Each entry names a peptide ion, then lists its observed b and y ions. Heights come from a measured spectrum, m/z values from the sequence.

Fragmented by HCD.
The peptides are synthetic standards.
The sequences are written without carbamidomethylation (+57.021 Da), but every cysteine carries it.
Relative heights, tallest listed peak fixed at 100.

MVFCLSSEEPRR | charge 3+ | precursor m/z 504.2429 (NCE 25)
231.116 12 b2
428.273 2 y3
430.715 4 y7^2+
487.257 9 y8^2+
567.272 18 y9^2+
640.806 100 y10^2+
690.340 17 y11^2+

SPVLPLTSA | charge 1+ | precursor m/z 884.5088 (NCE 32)
177.087 4 y2
185.092 15 b2
278.135 23 y3
284.160 100 b3
391.219 4 y4
397.245 33 b4
488.271 88 y5
494.297 12 b5
601.356 14 y6
607.381 6 b6
708.429 2 b7
795.461 1 b8

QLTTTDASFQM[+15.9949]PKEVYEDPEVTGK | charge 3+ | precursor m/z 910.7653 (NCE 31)
147.113 9 y1
204.134 24 y2
242.150 25 b2
305.182 49 y3
343.198 11 b3
404.250 15 y4
630.346 100 y6
697.346 4 y12^2+
745.373 10 y7
847.409 4 b15^2+
874.415 9 y8
883.419 10 y15^2+
1000.469 13 y17^2+
1035.988 13 y18^2+
1037.479 16 y9
1093.516 18 b10
1136.547 10 y10
1144.025 11 y20^2+
1213.557 14 b21^2+
1245.073 10 y22^2+
1265.590 6 y11
1490.737 19 y13

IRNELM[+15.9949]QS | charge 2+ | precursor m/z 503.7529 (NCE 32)
106.050 6 y1
234.108 13 y2
257.143 4 b4^2+
270.192 4 b2
313.685 10 b5^2+
381.144 6 y3
387.202 13 b6^2+
513.278 65 b4
626.362 100 b5
773.397 66 b6
901.456 6 b7

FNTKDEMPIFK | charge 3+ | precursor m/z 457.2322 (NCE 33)
147.113 33 y1
252.663 35 y4^2+
262.119 15 b2
294.181 100 y2
363.166 4 b3
368.169 3 b6^2+
407.265 19 y3
504.318 92 y4
554.789 10 y9^2+
606.288 8 b5
611.810 13 y10^2+
635.359 11 y5
735.331 24 b6
764.401 8 y6
866.371 4 b7
879.428 37 y7
1007.523 7 y8

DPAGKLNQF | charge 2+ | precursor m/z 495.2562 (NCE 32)
166.086 100 y1
213.087 77 b2
284.124 49 b3
294.145 10 y2
341.146 11 b4
348.687 6 b7^2+
408.188 12 y3
437.743 29 y8^2+
469.241 14 b5
521.272 6 y4
582.325 17 b6
649.367 7 y5
696.367 22 b7
706.388 67 y6
777.425 65 y7
824.426 13 b8

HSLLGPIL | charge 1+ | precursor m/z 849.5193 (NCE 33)
225.098 91 b2
338.182 100 b3
342.239 42 y3
399.260 29 y4
451.266 96 b4
508.288 76 b5
512.344 13 y5
605.341 10 b6
625.428 9 y6
718.425 49 b7